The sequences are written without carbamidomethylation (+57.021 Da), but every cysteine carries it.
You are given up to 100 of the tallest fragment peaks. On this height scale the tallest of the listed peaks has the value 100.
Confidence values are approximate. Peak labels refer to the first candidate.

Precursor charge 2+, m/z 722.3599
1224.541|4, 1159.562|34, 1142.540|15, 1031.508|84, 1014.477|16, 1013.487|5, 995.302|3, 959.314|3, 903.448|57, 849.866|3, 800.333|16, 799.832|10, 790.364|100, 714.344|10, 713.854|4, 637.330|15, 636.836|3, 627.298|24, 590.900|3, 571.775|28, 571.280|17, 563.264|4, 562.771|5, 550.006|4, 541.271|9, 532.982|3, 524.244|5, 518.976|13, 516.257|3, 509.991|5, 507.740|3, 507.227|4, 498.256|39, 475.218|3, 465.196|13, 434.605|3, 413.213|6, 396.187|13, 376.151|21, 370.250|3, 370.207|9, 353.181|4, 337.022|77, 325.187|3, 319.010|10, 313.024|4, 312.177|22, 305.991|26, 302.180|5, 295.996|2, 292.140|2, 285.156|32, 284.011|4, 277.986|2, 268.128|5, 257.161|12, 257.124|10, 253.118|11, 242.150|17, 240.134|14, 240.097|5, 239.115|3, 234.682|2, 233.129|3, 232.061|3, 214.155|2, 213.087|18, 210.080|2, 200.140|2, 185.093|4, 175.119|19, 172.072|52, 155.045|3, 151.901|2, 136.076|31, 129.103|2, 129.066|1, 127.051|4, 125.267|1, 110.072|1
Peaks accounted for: 790.364 = y5, 1031.508 = y7, 903.448 = y6, 172.072 = b2, 498.256 = y3, 1159.562 = y8, 285.156 = b3, 136.076 = immonium Y, 571.775 = y8-17(2+), 627.298 = y4, 312.177 = y2, 175.119 = y1, 571.280 = y8-18(2+), 242.150 = int IQ, 1014.477 = y7-17, 1142.540 = y8-17, 637.330 = b6-17, 396.187 = b4-17, 257.161 = a3, 257.124 = int QQ, 541.271 = b5, 370.207 = int IQQ, 413.213 = b4, 268.128 = b3-17, 524.244 = b5-17, 1013.487 = y7-18, 713.854 = prec-17(2+), 507.740 = y7-17(2+), 516.257 = y7(2+), 636.836 = y9(2+), 155.045 = b2-17, 214.155 = int IQ-28, 110.072 = immonium H
Likeliest peptide: GNIQQIYEWHR
Estimated confidence: 99%
Other candidates: -
Modified residues: none | Molecular formula: C65H94N20O18 | Calculated mass: 1442.7055 Da | Mass error: -0.2 ppm | Intensity explained: 67% | Protein match: Rho guanine nucleotide exchange factor 25 (ARHGEF25, Q86VW2) | Residues: 208-218 | Observed mass: 1442.705 Da

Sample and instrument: Species: Homo sapiens. Fragmentation type: HCD.